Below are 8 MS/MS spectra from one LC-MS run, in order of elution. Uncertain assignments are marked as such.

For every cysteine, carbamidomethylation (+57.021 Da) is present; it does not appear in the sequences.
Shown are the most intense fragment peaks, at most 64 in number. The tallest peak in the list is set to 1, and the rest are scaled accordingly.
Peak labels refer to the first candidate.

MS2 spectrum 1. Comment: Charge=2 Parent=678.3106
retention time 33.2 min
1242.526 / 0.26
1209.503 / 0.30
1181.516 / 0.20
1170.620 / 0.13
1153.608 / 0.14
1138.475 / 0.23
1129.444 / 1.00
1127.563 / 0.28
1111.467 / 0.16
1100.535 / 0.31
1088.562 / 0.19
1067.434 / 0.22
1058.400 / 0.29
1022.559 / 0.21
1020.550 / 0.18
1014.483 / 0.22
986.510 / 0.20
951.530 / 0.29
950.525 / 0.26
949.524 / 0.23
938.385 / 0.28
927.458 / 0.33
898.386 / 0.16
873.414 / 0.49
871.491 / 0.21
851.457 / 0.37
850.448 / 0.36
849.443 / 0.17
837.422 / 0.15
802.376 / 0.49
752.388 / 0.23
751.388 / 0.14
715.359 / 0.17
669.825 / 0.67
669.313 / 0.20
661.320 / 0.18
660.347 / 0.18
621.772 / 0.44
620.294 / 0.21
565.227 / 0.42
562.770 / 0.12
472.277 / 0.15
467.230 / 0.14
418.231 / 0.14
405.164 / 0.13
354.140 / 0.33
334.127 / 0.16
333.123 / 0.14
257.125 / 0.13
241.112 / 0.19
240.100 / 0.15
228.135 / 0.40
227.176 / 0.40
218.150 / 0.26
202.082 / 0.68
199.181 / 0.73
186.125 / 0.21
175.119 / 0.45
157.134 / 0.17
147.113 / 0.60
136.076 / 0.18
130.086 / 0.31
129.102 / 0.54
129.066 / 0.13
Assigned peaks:
ion	m/z
y1-H2O	129.102
y1-NH3	130.086
y1	147.113
a2	199.181
y2	218.150
b2	227.176
y4	418.231
y10²⁺	565.227
y11²⁺	621.772
prec-H2O²⁺	669.313
y8	898.386
b8	938.385
y9	1058.400
b9	1067.434
y10	1129.444
b10	1138.475
a11	1181.516
b11	1209.503
y11	1242.526
Peptide call: ILACDDLDEAAK + a sodium ion in place of a proton (+21.982 Da) (site open) (prob. 90%)
Protein match: Succinate--CoA ligase [ADP-forming] subunit beta, mitochondrial (Sucla2, Q9Z2I9); Residues: 427-438; Taxon: Mus musculus; Precursor neutral mass: 1354.607 Da

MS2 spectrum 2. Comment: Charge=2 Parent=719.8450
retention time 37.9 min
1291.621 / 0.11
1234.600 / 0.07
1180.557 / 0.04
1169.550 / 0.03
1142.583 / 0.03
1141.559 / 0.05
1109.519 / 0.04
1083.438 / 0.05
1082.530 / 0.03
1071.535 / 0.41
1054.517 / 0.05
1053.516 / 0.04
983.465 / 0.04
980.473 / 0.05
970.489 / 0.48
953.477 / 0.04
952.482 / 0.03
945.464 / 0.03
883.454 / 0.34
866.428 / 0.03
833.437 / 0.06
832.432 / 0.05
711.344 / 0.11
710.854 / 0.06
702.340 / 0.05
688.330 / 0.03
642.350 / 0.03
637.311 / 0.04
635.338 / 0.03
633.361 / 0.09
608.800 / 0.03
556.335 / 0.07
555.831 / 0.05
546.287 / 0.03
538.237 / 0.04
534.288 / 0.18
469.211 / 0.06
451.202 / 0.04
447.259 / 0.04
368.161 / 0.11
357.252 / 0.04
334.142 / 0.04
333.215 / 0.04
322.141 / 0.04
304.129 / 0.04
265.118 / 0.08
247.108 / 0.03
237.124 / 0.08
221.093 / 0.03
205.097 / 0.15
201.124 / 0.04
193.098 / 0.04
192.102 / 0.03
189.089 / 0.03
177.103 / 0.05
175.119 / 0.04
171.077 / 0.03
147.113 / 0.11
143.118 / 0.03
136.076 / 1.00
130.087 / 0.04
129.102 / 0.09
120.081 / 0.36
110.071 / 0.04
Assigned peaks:
ion	m/z
imm F	120.081
y1-H2O	129.102
y1-NH3	130.087
imm Y	136.076
y1	147.113
int. TS-H2O	171.077
a2	177.103
int. TS	189.089
int. GY-CO	193.098
b2	205.097
int. GY	221.093
int. YT-CO	237.124
int. YT-H2O	247.108
int. YT	265.118
int. GYT-H2O	304.129
int. GYT	322.141
y3	333.215
b3	368.161
y4	447.259
b4-H2O	451.202
b4	469.211
y5	534.288
b5-H2O	538.237
y11-H2O²⁺	608.800
y6	633.361
y12-H2O²⁺	637.311
prec-NH3²⁺	711.344
y8-NH3	866.428
y8	883.454
y9-H2O	952.482
y9	970.489
y10-H2O	1053.516
y10-NH3	1054.517
y10	1071.535
y11	1234.600
y12	1291.621
Peptide call: FGYTSYSVSNSVK (prob. 99%)
Chemical formula: C65H95N15O22; Monoisotopic mass: 1437.6776 Da; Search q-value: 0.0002; Protein match: Cathepsin B (Ctsb, P10605); Residues: 225-237; Taxon: Mus musculus; Precursor neutral mass: 1437.675 Da; Order taken from the database: Y6-S7, S11-V12

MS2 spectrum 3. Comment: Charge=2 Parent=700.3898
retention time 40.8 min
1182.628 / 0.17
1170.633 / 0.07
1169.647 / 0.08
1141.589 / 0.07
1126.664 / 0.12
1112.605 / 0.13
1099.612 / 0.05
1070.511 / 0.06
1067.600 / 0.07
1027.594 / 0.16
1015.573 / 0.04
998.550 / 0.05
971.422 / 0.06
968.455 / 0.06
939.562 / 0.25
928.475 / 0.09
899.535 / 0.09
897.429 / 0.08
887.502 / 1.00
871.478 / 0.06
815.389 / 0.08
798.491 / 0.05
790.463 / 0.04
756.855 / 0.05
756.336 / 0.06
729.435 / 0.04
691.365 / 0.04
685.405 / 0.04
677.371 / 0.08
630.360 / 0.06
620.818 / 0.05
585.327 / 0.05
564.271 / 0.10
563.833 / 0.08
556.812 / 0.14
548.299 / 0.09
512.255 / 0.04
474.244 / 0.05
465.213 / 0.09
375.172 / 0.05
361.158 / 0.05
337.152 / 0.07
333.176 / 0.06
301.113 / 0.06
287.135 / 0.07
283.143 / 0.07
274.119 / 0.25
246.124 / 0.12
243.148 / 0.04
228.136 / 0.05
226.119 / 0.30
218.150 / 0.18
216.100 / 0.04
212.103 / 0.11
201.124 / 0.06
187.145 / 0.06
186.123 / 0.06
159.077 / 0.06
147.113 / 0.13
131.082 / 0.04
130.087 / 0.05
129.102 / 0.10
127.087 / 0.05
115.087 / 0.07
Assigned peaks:
ion	m/z
y1-H2O	129.102
y1-NH3	130.087
y1	147.113
y2-NH3	201.124
y2	218.150
a2	246.124
b2	274.119
y3	333.176
y10²⁺	563.833
y6	685.405
y7	798.491
b7	871.478
y8	899.535
y9	1027.594
b9	1067.600
y10	1126.664
b10	1182.628
Peptide call: SWVQTLRPVN[+0.9840]AK (prob. 99%)
Chemical formula: C63H102N18O18; Monoisotopic mass: 1398.7619 Da; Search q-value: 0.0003; Protein match: Tripeptidyl-peptidase 2 (Tpp2, Q64514); Residues: 792-803; Taxon: Mus musculus; Precursor neutral mass: 1398.765 Da; Order taken from the database: S1-W2, P8-V9

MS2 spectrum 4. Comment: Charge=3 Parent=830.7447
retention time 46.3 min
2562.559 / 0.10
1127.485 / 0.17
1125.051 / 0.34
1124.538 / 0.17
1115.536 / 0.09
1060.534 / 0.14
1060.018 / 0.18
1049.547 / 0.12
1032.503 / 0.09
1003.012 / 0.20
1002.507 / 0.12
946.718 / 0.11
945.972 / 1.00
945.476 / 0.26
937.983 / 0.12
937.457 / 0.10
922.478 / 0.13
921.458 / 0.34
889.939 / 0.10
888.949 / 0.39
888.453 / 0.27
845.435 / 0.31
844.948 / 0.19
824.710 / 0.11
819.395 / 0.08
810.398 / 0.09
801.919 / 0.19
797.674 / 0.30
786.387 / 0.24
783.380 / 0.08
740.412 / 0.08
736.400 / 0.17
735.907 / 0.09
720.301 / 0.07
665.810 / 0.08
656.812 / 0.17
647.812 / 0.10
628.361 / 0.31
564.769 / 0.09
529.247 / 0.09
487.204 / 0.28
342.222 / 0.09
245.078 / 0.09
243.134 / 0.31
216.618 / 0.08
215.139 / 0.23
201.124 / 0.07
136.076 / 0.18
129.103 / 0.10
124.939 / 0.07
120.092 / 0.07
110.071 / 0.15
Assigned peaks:
ion	m/z
int. VT	201.124
a2	215.139
b2	243.134
int. ED	245.078
b4	487.204
y12²⁺	628.361
y14²⁺	736.400
y15²⁺	801.919
y16²⁺	845.435
y17²⁺	888.949
y18-NH3²⁺	937.457
y18²⁺	945.972
y19²⁺	1002.507
y19²⁺ 13C	1003.012
y20²⁺	1060.018
y21-H2O²⁺	1115.536
Peptide call: LEEDINSSMTN[+0.9840]STAASRPPVTLR (prob. 85%)
Chemical formula: C102H172N30O40S; Monoisotopic mass: 2489.2068 Da; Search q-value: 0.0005; Protein match: Poly(rC)-binding protein 1 (Pcbp1, P60335); Residues: 79-101; Taxon: Mus musculus; Precursor neutral mass: 2489.212 Da; Order taken from the database: L1-E2, T10-N11, S12-R23

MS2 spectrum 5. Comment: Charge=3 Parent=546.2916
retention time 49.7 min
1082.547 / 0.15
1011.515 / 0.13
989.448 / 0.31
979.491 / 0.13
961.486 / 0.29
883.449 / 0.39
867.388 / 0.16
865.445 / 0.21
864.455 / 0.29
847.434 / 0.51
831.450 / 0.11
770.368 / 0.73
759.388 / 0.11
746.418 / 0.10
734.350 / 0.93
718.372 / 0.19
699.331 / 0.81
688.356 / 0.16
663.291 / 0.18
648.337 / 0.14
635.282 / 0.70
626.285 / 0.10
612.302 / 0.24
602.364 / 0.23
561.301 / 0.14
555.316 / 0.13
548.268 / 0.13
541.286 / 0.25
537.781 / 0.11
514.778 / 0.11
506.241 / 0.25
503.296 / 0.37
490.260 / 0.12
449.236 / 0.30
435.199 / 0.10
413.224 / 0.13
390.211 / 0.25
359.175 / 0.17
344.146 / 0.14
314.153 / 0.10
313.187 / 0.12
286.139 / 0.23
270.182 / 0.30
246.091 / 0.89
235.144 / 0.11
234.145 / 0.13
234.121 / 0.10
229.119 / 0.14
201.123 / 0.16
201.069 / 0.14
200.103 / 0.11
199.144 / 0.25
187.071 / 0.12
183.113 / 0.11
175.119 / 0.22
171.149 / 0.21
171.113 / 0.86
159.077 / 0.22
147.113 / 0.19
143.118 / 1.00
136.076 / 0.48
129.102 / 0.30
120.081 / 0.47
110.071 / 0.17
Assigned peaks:
ion	m/z
y1-H2O	129.102
imm Y	136.076
a2	143.118
y1	147.113
b2	171.113
y2	234.145
b3	270.182
int. VN[+0.9840]A	286.139
int. AQL	313.187
y4	449.236
b6	555.316
y5	612.302
y6	699.331
y7	770.368
y8-H2O	865.445
y8	883.449
y9	1011.515
y10	1082.547
Peptide call: AVVVN[+0.9840]AAQLASYSQSK (prob. 95%)
Chemical formula: C71H117N19O25; Monoisotopic mass: 1635.8468 Da; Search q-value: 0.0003; Protein match: Mitochondrial 2-oxoglutarate/malate carrier protein (Slc25a11, Q9CR62); Residues: 191-206; Taxon: Mus musculus; Precursor neutral mass: 1635.853 Da; Order taken from the database: A1-V2, V4-A6, S13-Q14

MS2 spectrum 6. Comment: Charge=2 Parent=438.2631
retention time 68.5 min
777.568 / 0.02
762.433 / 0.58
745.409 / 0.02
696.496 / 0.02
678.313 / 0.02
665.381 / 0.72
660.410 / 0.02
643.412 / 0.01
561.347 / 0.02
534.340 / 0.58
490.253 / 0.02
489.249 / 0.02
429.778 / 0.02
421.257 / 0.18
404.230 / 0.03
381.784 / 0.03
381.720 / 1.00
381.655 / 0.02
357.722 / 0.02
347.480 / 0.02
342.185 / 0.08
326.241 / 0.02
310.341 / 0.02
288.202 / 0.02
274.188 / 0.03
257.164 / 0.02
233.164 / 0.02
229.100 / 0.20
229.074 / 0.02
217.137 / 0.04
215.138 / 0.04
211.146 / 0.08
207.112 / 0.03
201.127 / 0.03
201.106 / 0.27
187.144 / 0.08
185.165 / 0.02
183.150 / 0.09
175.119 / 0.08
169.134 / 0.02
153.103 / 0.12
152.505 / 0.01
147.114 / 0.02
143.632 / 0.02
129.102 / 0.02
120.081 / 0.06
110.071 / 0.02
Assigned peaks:
ion	m/z
imm F	120.081
y1	175.119
a2	183.150
int. PM-CO	201.106
b2	211.146
int. PM	229.100
y2-NH3	257.164
y2	274.188
b3	342.185
y6²⁺	381.720
y3-NH3	404.230
y3	421.257
y4	534.340
y5	665.381
y6-NH3	745.409
y6	762.433
Peptide call: IPMLFVR (prob. 99%)
Chemical formula: C42H70N10O8S; Monoisotopic mass: 874.5099 Da; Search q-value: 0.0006; Protein match: U6 snRNA-associated Sm-like protein LSm3 (Lsm3, P62311); Residues: 82-88; Taxon: Mus musculus; Precursor neutral mass: 874.512 Da; Order taken from the database: none

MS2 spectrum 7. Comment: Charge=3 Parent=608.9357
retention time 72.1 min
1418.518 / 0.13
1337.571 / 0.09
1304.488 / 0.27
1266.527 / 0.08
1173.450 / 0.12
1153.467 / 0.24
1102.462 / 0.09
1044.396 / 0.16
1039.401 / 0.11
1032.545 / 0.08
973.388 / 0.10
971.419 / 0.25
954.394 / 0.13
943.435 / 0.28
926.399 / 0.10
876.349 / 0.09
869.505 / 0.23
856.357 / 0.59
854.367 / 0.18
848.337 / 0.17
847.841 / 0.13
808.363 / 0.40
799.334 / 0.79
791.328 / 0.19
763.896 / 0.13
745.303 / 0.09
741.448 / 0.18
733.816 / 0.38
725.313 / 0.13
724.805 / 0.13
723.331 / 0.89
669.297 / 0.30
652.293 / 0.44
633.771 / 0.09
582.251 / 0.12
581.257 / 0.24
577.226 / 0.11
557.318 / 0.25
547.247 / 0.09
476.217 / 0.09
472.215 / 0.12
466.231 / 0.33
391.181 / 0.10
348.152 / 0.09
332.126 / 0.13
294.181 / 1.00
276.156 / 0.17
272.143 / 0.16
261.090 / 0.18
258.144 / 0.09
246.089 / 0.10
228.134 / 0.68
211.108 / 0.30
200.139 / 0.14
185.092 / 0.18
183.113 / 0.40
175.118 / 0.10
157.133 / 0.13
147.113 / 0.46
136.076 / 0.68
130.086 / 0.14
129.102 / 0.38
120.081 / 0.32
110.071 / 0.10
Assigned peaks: nothing assigned
Peptide call: no confident match
Precursor neutral mass: 1823.785 Da

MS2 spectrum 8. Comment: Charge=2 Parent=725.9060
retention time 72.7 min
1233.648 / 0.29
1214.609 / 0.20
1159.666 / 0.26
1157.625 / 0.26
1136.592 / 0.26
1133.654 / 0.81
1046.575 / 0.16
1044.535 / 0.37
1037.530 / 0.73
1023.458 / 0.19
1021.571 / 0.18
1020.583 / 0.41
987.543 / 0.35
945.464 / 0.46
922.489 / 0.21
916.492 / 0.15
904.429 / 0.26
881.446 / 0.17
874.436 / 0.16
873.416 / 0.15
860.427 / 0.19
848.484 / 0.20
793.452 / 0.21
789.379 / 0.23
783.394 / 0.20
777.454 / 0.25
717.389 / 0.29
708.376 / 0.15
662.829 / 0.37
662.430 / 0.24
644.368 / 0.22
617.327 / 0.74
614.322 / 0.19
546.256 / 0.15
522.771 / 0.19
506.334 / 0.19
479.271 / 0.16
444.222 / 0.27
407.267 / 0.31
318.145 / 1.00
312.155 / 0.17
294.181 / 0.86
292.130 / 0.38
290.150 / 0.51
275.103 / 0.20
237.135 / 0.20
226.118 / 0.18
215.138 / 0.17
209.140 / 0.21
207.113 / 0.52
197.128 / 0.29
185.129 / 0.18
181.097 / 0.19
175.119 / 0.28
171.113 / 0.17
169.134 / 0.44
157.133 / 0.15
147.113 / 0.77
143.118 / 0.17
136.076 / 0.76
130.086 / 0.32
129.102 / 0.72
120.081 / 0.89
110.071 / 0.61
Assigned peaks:
ion	m/z
imm F	120.081
y1-H2O	129.102
y1-NH3	130.086
imm Y	136.076
y1	147.113
a2	290.150
y2	294.181
b2	318.145
y3	407.267
y4	506.334
b9²⁺	522.771
b4	546.256
y6	662.430
prec-NH3²⁺	717.389
y7	777.454
b6	789.379
b8	945.464
y9	1020.583
b9	1044.535
y10	1133.654
b10	1157.625
Peptide call: [+26.0157]-YQLDKDGVVLFK (prob. 50%)
Precursor neutral mass: 1449.797 Da

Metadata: In terms of species, the sample is from Mus musculus. Sample details: material: primary myoblasts; genotype: floxed control (Tnf flox); time: 2 days differentiation; extract: cytoplasmic protein fraction. Digest: trypsin. Mass spectrometer Orbitrap Exploris 480, fragmentation HCD.